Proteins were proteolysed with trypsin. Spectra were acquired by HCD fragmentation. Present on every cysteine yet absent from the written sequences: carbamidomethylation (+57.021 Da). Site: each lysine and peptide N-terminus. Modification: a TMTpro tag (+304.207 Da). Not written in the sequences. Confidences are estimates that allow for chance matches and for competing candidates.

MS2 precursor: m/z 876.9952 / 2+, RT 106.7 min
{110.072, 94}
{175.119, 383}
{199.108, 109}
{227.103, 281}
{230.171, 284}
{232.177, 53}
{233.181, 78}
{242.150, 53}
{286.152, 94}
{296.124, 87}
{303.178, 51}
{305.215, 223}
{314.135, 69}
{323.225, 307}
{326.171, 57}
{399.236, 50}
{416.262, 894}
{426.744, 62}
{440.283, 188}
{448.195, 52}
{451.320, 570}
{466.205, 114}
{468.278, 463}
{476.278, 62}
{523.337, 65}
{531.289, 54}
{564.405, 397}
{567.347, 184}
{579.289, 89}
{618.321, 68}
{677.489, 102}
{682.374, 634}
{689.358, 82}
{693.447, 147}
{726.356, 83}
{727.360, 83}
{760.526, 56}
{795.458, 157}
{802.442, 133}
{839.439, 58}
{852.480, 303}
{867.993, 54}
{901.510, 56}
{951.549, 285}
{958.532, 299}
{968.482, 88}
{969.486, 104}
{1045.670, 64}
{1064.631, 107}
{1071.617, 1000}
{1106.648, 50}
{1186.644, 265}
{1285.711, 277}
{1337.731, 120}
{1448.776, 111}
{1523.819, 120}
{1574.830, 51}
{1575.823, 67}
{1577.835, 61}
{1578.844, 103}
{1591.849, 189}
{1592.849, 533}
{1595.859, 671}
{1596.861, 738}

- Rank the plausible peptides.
  YVDIGVLASDLQR
Est. probability: 99%
Runners-up: none found

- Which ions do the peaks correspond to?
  {"175.12": "y1+", "242.15": "int. LQ", "286.15": "y2-NH3+", "303.18": "y2+", "305.22": "whole tag", "399.24": "y3-NH3+", "416.26": "y3+", "440.28": "a1+", "468.28": "b1+", "531.29": "y4+", "567.35": "b2+", "618.32": "y5+", "682.37": "b3+", "689.36": "y6+", "795.46": "b4+", "802.44": "y7+", "852.48": "b5+", "867.99": "prec-H2O++", "901.51": "y8+", "951.55": "b6+", "958.53": "y9+", "1064.63": "b7+", "1071.62": "y10+", "1186.64": "y11+", "1285.71": "y12+", "1337.73": "b10+"}

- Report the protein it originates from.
  Nuclear valosin-containing protein-like (NVL, O15381, Homo sapiens), residues 29 to 41.

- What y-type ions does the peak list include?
  y1, y2, y3, y4, y5, y6, y7, y8, y9, y10, y11 and y12.

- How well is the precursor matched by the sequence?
  m/z calculated: 876.9944. Resulting error: +0.9 ppm.